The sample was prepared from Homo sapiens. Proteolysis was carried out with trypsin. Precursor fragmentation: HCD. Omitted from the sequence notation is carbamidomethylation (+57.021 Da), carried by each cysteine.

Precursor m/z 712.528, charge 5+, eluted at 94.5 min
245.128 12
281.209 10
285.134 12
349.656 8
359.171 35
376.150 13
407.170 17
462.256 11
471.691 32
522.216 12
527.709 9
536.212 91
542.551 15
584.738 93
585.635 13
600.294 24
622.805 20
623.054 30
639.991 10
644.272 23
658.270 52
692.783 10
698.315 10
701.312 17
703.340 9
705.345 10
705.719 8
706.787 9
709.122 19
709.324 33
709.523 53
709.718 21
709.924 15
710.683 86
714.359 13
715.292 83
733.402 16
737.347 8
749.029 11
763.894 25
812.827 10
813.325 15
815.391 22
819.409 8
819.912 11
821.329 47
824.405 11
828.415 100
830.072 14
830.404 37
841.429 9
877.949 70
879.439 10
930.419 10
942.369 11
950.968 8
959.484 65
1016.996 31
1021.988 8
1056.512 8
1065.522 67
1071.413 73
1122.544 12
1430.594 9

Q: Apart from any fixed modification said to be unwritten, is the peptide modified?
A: No reportable modification.

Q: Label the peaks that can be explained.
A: y4 at 462.256, y7 +ESH at 815.391, y8 +D at 930.419, y12^2 at 714.359, y13^2 +V at 763.894, y14^2 +E at 828.415, y15^2 +V at 877.949, y15^3 at 585.635, y16^2 +Y at 959.484, y16^3 at 639.991, y17^2 +D at 1016.996, y18^2 +P at 1065.522, y18^3 at 710.683, y19^2 +N at 1122.544, y21^3 +PF at 830.072, b2 +HF at 285.134, b5^2 +FHE at 349.656, b6 +D at 813.325, b6^2 at 407.170, b7 +E at 942.369, b7^2 at 471.691, b8 +E at 1071.413, b8^2 at 536.212, b9^2 +P at 584.738, b10^2 +F at 658.270, b11^2 +N at 715.292, b13^2 +PD at 821.329, y14-H2O^2 at 819.409, y16-NH3^2 at 950.968, y18-H2O^2 at 1056.512, b11-NH3^2 at 706.787, b13-NH3^2 at 812.827, precursor-NH3^5 at 709.122, int(PF) at 245.128, int(PFN) at 359.171, int(PDY) at 376.150, precursor-NH3^5 M+1 at 709.324, precursor-NH3^5 M+2 at 709.523, precursor-NH3^5 M+3 at 709.718, y14-H2O^2 M+1 at 819.912, y21^3 M+1 at 830.404

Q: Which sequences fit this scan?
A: HFFHEDEEPFNPDYVEVDRILDESHSIDK
Confidence in the match: confident

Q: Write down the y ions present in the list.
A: y4, y7, y8, y12, y13, y14, y15, y16, y17, y18, y19 and y21.